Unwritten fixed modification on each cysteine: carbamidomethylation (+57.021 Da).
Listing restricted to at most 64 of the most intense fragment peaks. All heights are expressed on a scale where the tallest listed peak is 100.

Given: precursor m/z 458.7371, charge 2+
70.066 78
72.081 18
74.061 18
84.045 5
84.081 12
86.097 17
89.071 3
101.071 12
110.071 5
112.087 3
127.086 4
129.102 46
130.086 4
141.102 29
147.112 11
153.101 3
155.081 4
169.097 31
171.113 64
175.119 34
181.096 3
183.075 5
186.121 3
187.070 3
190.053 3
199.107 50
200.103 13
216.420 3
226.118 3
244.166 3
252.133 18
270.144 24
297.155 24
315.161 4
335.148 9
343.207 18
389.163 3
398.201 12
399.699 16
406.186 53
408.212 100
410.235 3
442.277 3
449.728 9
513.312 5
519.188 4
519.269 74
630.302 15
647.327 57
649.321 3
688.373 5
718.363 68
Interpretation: TPAQIACR
Posterior probability: 0.99
Modifications: only the fixed ones
Chemical formula: C37H65N13O12S
Calculated mass: 915.4596 Da
Mass error: +0.0 ppm
Protein: NADP-dependent oxidoreductase domain-containing protein (A0A7M7GH43)
Location: 240-247
Observed mass: 915.460 Da
Peak assignments:
175.119 y1
335.148 y2
406.186 y3
519.269 y4
647.327 y5
718.363 y6
408.212 y7^2
199.107 b2
270.144 b3
398.201 b4
389.163 y3-NH3
630.302 y5-NH3
399.699 y7-NH3^2
181.096 b2-H2O
252.133 b3-H2O
74.061 a1
171.113 a2
449.728 precursor-H2O^2
141.102 int PA-CO
169.097 int PA
200.103 int AQ
297.155 int PAQ
410.235 int PAQI
70.066 Imm-P
84.045 Imm-Q-NH3
86.097 Imm-L/I
101.071 Imm-Q
112.087 Imm-R-NH3

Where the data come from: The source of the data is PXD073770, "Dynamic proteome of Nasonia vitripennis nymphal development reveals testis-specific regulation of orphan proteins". Taxon: Nasonia vitripennis. Peptides were generated by digestion with trypsin. Data were collected on Q Exactive HF.